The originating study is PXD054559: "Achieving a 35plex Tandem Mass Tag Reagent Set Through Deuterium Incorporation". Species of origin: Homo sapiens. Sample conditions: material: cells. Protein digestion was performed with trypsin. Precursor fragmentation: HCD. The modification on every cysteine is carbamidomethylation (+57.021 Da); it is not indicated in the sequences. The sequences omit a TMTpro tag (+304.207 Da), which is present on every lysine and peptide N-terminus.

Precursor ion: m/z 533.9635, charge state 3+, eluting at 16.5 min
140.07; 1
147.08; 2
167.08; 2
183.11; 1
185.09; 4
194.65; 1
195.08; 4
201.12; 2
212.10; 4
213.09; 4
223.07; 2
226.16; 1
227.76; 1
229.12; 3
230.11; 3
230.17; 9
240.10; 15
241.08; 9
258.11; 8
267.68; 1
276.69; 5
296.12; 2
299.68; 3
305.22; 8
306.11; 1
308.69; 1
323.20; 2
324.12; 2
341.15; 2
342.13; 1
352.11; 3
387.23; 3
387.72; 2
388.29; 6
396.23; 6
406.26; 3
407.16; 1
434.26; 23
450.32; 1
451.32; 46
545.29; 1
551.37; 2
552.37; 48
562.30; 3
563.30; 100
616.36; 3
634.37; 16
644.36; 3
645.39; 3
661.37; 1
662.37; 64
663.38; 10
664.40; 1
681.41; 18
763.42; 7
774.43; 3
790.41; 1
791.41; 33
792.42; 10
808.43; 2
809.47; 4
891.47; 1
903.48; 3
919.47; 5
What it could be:
- EEVEQETK [0.99]
Molecular formula: C56[13C]14H116N12[15N]4O25; Error: +2.4 ppm; Bond coverage: 7 of 7; Source protein: Neurofilament medium polypeptide (NEFM, P07197); Position in protein: 810-817; Taxon: Homo sapiens
Peak labels: 451.32 = y1 | 226.16 = y1(2+) | 552.37 = y2 | 276.69 = y2(2+) | 681.41 = y3 | 809.47 = y4 | 434.26 = b1 | 563.30 = b2 | 662.37 = b3 | 791.41 = b4 | 919.47 = b5 | 267.68 = y2-18(2+) | 396.23 = y4-18(2+) | 545.29 = b2-18 | 644.36 = b3-18 | 406.26 = a1 | 634.37 = a3 | 763.42 = a4 | 891.47 = a5 | 201.12 = internal-EV-28 | 229.12 = internal-EV | 230.11 = internal-EQ-28 | 240.10 = internal-EQ-18 | 258.11 = internal-EQ | 305.22 = cleaved tag